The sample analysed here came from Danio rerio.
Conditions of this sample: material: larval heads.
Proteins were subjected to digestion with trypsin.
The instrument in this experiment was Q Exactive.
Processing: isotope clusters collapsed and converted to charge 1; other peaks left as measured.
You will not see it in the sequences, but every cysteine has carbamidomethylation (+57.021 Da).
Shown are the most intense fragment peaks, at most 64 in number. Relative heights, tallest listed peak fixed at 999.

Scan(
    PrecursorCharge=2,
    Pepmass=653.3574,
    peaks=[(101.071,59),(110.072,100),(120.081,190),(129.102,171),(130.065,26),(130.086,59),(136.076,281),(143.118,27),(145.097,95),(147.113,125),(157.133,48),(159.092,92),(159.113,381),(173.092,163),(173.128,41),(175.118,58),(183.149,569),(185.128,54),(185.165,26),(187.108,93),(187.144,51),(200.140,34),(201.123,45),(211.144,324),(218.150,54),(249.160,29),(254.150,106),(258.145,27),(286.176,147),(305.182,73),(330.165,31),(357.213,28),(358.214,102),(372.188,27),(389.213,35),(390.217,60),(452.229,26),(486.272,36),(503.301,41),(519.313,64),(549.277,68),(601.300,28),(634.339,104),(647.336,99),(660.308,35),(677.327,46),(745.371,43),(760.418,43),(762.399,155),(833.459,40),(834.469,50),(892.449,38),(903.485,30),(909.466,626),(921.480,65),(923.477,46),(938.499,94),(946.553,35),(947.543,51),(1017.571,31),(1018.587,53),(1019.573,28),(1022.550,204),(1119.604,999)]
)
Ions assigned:
| m/z | ion |
|---|---|
| 147.113 | y1 |
| 218.150 | y2 |
| 305.182 | y3 |
| 519.313 | y5 |
| 634.339 | y6 |
| 762.399 | y7 |
| 909.466 | y8 |
| 1022.550 | y9 |
| 1119.604 | y10 |
| 187.108 | b2 |
| 129.102 | y1-H2O |
| 130.086 | y1-NH3 |
| 200.140 | y2-H2O |
| 201.123 | y2-NH3 |
| 745.371 | y7-NH3 |
| 159.113 | a2 |
| 183.149 | PL-CO internal |
| 211.144 | PL internal |
| 330.165 | DTL internal |
| 358.214 | PLF internal |
| 486.272 | PLFQ internal |
| 601.300 | PLFQD internal |
| 101.071 | Q immonium |
| 120.081 | F immonium |
Sequence: SVPLFQDTLSAK (high, 99%)
Mods: none; Formula: C59H96N14O19; Calculated monoisotopic mass: 1304.6976 Da; Error: +2.0 ppm; Matched intensity: 65%; Bonds covered: 9 of 11; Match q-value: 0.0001; Residues whose order the peaks leave open: S1-V2, T8-L9